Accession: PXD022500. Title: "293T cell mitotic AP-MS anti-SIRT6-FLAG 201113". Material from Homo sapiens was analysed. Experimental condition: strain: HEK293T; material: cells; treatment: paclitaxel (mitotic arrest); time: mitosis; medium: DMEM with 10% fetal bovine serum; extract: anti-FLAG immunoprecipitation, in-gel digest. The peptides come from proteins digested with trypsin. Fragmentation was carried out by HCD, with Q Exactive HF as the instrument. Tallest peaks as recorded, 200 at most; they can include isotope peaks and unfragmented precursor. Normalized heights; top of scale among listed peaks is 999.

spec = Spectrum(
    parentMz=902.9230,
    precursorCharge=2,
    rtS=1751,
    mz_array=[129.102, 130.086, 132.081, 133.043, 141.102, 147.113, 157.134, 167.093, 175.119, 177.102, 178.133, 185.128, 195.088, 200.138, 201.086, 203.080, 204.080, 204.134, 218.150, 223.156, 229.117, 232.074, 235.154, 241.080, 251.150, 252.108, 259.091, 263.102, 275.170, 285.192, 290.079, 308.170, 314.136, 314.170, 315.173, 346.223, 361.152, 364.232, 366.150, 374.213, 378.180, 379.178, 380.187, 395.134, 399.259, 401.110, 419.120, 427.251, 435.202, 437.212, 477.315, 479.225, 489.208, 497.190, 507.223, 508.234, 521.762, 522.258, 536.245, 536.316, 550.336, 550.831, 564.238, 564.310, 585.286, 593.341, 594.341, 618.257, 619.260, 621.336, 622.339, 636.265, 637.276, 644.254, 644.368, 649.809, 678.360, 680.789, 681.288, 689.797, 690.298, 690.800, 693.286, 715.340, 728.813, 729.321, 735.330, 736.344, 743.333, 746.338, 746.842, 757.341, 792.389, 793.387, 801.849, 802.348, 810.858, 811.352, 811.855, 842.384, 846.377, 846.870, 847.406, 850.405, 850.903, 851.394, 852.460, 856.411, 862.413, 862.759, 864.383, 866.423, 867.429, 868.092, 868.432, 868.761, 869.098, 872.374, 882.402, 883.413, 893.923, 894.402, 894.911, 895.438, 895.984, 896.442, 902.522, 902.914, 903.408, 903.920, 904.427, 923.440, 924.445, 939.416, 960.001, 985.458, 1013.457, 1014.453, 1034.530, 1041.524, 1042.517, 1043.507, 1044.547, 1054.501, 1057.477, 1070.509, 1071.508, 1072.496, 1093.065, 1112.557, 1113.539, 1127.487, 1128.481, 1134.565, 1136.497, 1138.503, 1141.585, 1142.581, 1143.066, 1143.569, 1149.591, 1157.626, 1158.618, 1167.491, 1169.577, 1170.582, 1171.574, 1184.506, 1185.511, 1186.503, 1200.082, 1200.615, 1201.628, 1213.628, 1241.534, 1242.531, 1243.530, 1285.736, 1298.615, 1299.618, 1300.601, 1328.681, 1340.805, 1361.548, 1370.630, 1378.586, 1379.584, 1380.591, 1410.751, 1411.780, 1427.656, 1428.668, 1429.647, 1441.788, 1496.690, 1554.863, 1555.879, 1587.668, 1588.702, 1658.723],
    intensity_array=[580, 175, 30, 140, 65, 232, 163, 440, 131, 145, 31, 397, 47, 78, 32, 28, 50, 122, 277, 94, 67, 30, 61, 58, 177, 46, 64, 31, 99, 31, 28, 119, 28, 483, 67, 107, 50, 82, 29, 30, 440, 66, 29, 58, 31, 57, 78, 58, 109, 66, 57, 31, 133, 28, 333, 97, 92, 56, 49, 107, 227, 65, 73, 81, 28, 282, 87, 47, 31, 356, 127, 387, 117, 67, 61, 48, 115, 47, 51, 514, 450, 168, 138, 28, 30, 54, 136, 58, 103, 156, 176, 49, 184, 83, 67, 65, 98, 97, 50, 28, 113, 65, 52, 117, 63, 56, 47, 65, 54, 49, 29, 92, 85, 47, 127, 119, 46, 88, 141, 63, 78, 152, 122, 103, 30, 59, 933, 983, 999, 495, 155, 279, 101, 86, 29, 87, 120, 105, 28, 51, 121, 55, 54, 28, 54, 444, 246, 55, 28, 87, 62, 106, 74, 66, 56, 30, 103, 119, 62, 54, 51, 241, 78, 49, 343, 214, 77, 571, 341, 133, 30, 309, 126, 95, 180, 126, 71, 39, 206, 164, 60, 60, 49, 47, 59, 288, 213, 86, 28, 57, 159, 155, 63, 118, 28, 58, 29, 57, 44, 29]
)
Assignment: LAELH(cam)GNMFVEEC(cam)AK 0.75
Peaks accounted for:
ion	m/z
y1-H2O	129.102
y1-NH3	130.086
imm(C(cam))	133.043
y1	147.113
a2	157.134
b2	185.128
y2-H2O	200.138
AE internal	201.086
C(cam)A-CO internal	204.080
y2	218.150
VE internal	229.117
C(cam)A internal	232.074
EE-H2O internal	241.080
H(cam)G internal	252.108
EE internal	259.091
EC(cam) internal	290.079
LH(cam) internal	308.170
b3	314.170
b3 iso1	315.173
y3-NH3	361.152
H(cam)GN internal	366.150
y3	378.180
a4	399.259
EEC(cam)-H2O internal	401.110
EEC(cam) internal	419.120
b4	427.251
ELH(cam) internal	437.212
y4-H2O	489.208
H(cam)GNM internal	497.190
y4	507.223
b10(2+)	585.286
a5	593.341
a5 iso1	594.341
y5-H2O	618.257
y5-H2O iso1	619.260
b5	621.336
b5 iso1	622.339
y5	636.265
b11(2+)	649.809
b6	678.360
y11-H2O(2+)	680.789
y11-NH3(2+)	681.288
y11(2+)	689.797
y11(2+) iso1	690.298
y11(2+) iso2	690.800
y6	735.330
y12(2+)	746.338
y12(2+) iso1	746.842
y13-H2O(2+)	801.849
y13-H2O(2+) iso1	802.348
y13(2+)	810.858
y13(2+) iso1	811.352
y13(2+) iso2	811.855
y14(2+)	846.377
y7-H2O	864.383
y7	882.402
y7 iso1	883.413
precursor-H2O(2+)	893.923
precursor-NH3(2+)	894.402
precursor-NH3(2+) iso1	894.911
precursor(2+)	902.914
precursor(2+) iso1	903.408
b8	923.440
b8 iso1	924.445
a9	1042.517
b9	1070.509
b9 iso1	1071.508
y9	1127.487
y9 iso1	1128.481
a10	1141.585
a10 iso1	1142.581
b10	1169.577
b10 iso1	1170.582
y10	1184.506
y10 iso1	1185.511
b11	1298.615
b11 iso1	1299.618
y11-NH3	1361.548
y11	1378.586
y11 iso1	1379.584
y11 iso2	1380.591
b12	1427.656
b12 iso1	1428.668
b14	1658.723